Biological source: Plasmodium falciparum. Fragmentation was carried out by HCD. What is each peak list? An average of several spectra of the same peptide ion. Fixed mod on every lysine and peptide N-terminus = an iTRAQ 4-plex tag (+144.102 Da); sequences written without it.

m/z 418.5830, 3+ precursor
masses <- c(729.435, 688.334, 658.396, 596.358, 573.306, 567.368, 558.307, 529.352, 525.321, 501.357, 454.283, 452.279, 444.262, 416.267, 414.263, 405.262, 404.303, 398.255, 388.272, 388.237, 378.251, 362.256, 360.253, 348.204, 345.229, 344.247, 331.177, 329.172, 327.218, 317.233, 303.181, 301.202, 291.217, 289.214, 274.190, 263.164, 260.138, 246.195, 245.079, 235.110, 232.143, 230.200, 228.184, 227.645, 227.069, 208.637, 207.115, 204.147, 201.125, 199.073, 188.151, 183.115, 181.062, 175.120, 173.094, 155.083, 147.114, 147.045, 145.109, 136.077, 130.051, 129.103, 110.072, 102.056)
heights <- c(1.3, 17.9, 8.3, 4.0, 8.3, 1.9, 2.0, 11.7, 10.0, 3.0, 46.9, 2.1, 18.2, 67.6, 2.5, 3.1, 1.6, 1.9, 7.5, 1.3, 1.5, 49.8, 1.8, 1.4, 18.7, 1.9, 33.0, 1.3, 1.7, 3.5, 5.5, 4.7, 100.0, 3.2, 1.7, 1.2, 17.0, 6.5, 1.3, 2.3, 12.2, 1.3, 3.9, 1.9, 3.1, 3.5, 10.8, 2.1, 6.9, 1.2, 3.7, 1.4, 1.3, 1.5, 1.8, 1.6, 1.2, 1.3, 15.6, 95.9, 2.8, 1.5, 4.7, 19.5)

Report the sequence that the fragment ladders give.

The neutral mass is 1252.727 Da for the 3+ precursor at m/z 418.5830.

From a start of water plus a proton (19.018), the y ions read from the C-terminal end:
y1 291.217: +272.199 = K(+144.10)
y2 362.256: +71.039 = A
y3 525.321: +163.065 = Y
y4 596.358: +71.037 = A
Beyond the last y ion, up to the whole peptide (MH+): 657.38 = an unresolved gap

b ladder from the N-terminus, baseline proton = 1.007:
b1 232.143: +231.136 = S with the terminal +144.10
b2 345.229: +113.086 = L/I
b3 416.267: +71.038 = A
b4 529.352: +113.085 = L/I
b5 658.396: +129.044 = E
b6 729.435: +71.039 = A
Step from the final b ion to the whole peptide (MH+ - H2O): 506.29 = an unresolved gap

Peptide match SLAIEAYAK; calc. mass 1252.727 Da. The ladders do not distinguish L from I.

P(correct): 99%
Peaks accounted for: 291.22 (y1) | 362.26 (y2) | 525.32 (y3) | 263.16 (y3^2) | 596.36 (y4) | 232.14 (b1) | 345.23 (b2) | 416.27 (b3) | 529.35 (b4) | 658.40 (b5) | 729.44 (b6) | 274.19 (y1-NH3) | 344.25 (y2-H2O) | 327.22 (b2-H2O) | 398.26 (b3-H2O) | 204.15 (a1) | 317.23 (a2) | 388.27 (a3) | 501.36 (a4) | 207.12 (internal AY-CO) | 235.11 (internal AY) | 102.06 (immonium E) | 136.08 (immonium Y) | 145.11 (cleaved tag)